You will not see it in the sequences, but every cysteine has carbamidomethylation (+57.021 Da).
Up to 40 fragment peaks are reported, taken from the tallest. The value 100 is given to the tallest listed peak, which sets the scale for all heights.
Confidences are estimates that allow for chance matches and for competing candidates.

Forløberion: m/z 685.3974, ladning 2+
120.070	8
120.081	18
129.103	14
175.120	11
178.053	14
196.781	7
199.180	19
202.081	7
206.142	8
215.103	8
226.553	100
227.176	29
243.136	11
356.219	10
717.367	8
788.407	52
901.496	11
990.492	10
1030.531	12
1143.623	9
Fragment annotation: y1 at 175.120; a2 at 199.180; b2 at 227.176; int IIE at 356.219; y7 at 788.407; y8 at 901.496; y9 at 1030.531; y10 at 1143.623
Best hit: IIIELPMVTNAR (high)
PTMs: none
Calculated mass: 1368.7799 Da
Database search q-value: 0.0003
From protein: GLUG domain-containing protein (CBS1_07545, A0ABX5QT97)
Residues: 231-242
Organism: Fervidobacterium changbaicum
Neutral mass: 1368.780 Da

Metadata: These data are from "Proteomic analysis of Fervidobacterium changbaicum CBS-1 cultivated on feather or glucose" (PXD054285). Organism: Fervidobacterium changbaicum. The proteins had been digested by trypsin. Acquired on Orbitrap Exploris 480.